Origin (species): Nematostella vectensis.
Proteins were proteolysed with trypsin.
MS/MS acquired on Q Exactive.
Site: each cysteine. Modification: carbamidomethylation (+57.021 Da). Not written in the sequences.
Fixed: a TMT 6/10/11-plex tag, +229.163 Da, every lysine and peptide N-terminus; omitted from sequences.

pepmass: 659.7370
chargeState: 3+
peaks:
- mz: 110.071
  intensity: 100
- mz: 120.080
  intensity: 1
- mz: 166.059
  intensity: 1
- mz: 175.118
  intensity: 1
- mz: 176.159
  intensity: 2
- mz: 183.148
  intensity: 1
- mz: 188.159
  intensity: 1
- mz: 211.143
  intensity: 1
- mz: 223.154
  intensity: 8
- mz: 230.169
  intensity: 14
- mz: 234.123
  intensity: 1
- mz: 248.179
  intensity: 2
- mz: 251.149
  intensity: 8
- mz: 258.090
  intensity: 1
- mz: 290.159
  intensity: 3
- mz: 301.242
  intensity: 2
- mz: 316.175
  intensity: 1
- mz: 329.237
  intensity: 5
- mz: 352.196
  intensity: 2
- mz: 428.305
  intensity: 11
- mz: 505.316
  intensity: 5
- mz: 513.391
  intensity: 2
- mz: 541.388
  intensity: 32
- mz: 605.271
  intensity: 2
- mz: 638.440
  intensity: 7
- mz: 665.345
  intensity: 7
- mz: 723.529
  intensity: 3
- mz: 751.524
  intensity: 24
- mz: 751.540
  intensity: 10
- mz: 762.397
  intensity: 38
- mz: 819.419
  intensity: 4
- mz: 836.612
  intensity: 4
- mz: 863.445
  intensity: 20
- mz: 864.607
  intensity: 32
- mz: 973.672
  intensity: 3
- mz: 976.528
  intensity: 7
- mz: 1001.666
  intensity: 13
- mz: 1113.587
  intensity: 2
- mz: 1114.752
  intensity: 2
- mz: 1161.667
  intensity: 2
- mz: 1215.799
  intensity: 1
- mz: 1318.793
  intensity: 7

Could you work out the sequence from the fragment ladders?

Taking the precursor at m/z 659.7370 with its charge of 3+, we get a neutral mass of 1976.189 Da.

y ions: C-terminus first, starting mass water plus a proton (19.018):
y2 505.316: +486.298 = a mass that would fit E + K(+229.16)
y3 665.345: +160.029 = C(+57.02)
y4 762.397: +97.052 = P
y5 863.445: +101.048 = T
y6 976.528: +113.083 = L/I
y7 1113.587: +137.059 = H
Interval from the last y ion to the full peptide (MH+): 863.61 = residues left unassigned

b series, N-terminal end first, starting from the mass of a proton (1.007):
b1 329.237: +328.230 = V with the terminal +229.16
b2 428.305: +99.068 = V
b3 541.388: +113.083 = L/I
b4 638.440: +97.052 = P
b5 751.524: +113.084 = L/I
b6 864.607: +113.083 = L/I
b7 1001.666: +137.059 = H
b8 1114.752: +113.086 = L/I
b9 1215.799: +101.047 = T

From these steps alone: VVLPLLHLTPC<gap 486.298>. Leu and Ile weigh the same, so both are written L.

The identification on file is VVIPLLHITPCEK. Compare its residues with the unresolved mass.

EK(+229.16) accounts for the 486.298 gap (calc. 486.300).
Its calculated mass is 1976.190 Da, and the precursor gives 1976.189.

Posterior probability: 0.99
Peak annotations: 505.316 y2; 665.345 y3; 762.397 y4; 863.445 y5; 976.528 y6; 1113.587 y7; 329.237 b1; 428.305 b2; 541.388 b3; 638.440 b4; 751.524 b5; 864.607 b6; 1001.666 b7; 1114.752 b8; 1215.799 b9; 301.242 a1; 513.391 a3; 723.529 a5; 836.612 a6; 973.672 a7; 183.148 int. IP-CO; 211.143 int. IP; 223.154 int. LH-CO; 251.149 int. LH; 258.090 int. PC; 352.196 int. HIT; 110.071 imm(H); 230.169 intact tag